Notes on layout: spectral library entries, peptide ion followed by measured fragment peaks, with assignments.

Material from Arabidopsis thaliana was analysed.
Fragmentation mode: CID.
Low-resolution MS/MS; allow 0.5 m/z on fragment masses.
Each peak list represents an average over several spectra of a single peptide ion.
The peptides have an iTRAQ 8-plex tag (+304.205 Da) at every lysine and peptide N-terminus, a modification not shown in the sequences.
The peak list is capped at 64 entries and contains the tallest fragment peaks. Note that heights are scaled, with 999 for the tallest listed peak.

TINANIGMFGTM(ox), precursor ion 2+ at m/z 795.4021
267.1 : 54 y2
306.1 : 220 y3-18
324.2 : 141 y3
453.2 : 190 y4-18
471.1 : 182 y4
501.4 : 60 b2-18
519.3 : 153 b2
520.3 : 54 b2 isotope
560.2 : 70
572.3 : 54
584.1 : 64 y5-18
602.2 : 72 y5
625.4 : 59
633.3 : 121 b3
641.3 : 240 y6-18
642.2 : 56 y6-18 isotope
647.0 : 59
649.3 : 63
659.1 : 476 y6
660.3 : 207 y6 isotope
661.4 : 115
662.4 : 91
680.0 : 76
698.5 : 74
704.1 : 297 b4
704.9 : 77
713.0 : 145
719.1 : 82
723.1 : 64
729.2 : 84
735.9 : 53
736.5 : 56
745.5 : 73
750.4 : 64
754.8 : 233
756.5 : 64
764.2 : 92
772.2 : 232 y7
774.7 : 60
776.3 : 113
777.3 : 779
778.1 : 999
782.6 : 98
784.9 : 177
786.2 : 792 precursor-18^2+
787.0 : 274
818.5 : 323 b5
819.6 : 75 b5 isotope
930.7 : 78
931.6 : 609 b6
932.6 : 209 b6 isotope
984.6 : 53
1054.5 : 97
1071.4 : 141 y10
1119.5 : 867 b8
1120.6 : 251 b8 isotope
1265.8 : 158
1266.6 : 825 b9
1267.7 : 454 b9 isotope
1285.6 : 104
1323.7 : 156 b10
1324.6 : 52 b10 isotope
1424.7 : 177 b11
1425.7 : 77 b11 isotope
Certainty: firm, 99%

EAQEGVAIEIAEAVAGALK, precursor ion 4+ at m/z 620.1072
298.1 : 100
381.8 : 240
410.2 : 249
434.3 : 254 b1 or y1-17
445.6 : 111
450.6 : 128
451.3 : 783 y1
452.4 : 125 y1 isotope
453.4 : 424
459.9 : 837 b6^2+
495.2 : 560
495.9 : 152
505.4 : 139 b2
531.7 : 145
532.5 : 116
551.8 : 440 b8^2+
553.0 : 79
554.3 : 124
563.5 : 77
564.5 : 224 y2
567.3 : 109 y9^2+
568.0 : 73
572.6 : 118
591.3 : 71
598.8 : 103
609.8 : 74
633.4 : 113 b3
635.4 : 90 y3
672.9 : 184 b10^2+
676.5 : 90
682.0 : 84
688.6 : 545 y11^2+
692.4 : 220 y4
708.4 : 242 b11^2+
722.6 : 72
745.1 : 999 y12^2+
746.2 : 87
753.6 : 216
763.4 : 118 y5
780.3 : 676 y13^2+
781.1 : 479
797.4 : 102
808.5 : 152 b13^2+
819.3 : 360 b5
820.5 : 132 b5 isotope
821.5 : 97
822.5 : 127
829.8 : 165 y14^2+
830.6 : 72
850.3 : 75
858.0 : 103 b14^2+
858.8 : 552 y15^2+
859.8 : 103
893.7 : 151 b15^2+
918.3 : 172 b6
919.3 : 139
922.2 : 146 b16^2+
923.1 : 210 y16^2+
924.1 : 135
925.5 : 120
954.6 : 215
957.7 : 200 b17^2+
958.6 : 73
989.4 : 189 b7
Certainty: firm, 99%